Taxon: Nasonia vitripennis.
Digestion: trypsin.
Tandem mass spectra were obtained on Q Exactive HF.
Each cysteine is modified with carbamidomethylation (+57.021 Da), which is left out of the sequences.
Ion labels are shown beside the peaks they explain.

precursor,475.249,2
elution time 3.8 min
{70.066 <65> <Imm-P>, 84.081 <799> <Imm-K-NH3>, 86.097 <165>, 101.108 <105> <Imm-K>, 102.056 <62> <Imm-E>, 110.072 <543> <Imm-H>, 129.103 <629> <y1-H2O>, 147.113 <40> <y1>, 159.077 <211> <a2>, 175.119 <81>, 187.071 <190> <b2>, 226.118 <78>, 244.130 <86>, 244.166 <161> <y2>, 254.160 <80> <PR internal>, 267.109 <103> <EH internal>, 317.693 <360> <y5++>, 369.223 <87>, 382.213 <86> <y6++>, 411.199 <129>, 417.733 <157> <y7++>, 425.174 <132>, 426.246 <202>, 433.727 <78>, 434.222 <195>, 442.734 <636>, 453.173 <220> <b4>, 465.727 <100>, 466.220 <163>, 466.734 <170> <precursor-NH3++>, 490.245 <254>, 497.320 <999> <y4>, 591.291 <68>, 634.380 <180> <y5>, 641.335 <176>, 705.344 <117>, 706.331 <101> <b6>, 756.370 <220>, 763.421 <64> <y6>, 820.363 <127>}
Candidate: DAEHPRPK
Probability correct: 0.90
Lower-ranked matches: none close
Share of listed intensity explained: 63%
Observed mass: 948.483 Da